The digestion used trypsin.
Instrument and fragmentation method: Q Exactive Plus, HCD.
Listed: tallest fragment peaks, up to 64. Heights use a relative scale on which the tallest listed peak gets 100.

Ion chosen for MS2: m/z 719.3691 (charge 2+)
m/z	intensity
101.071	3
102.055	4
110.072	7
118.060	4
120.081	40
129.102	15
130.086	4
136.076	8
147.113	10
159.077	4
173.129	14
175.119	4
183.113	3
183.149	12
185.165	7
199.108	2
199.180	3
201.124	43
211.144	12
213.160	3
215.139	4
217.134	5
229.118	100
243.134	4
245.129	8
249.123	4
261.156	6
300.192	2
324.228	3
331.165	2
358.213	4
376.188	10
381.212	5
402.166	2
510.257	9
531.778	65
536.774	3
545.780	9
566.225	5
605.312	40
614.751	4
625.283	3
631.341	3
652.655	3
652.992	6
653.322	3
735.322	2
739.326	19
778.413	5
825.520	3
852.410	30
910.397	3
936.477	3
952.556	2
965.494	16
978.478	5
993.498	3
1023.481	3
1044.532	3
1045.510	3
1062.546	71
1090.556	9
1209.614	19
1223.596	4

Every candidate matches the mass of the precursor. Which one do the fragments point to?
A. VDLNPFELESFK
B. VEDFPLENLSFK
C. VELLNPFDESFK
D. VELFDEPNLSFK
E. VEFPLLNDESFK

Option E.

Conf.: 99%
Assigned peaks:
  147.113 y1
  381.212 y3
  510.257 y4
  625.283 y5
  739.326 y6
  852.410 y7
  965.494 y8
  1062.546 y9
  531.778 y9++
  1209.614 y10
  605.312 y10++
  229.118 b2
  376.188 b3
  129.102 y1-H2O
  130.086 y1-NH3
  1044.532 y9-H2O
  201.124 a2
  183.149 PL-CO internal
  211.144 PL internal
  217.134 FP-CO internal
  245.129 FP internal
  324.228 PLL internal
  358.213 FPL internal
  102.055 Imm-E
  120.081 Imm-F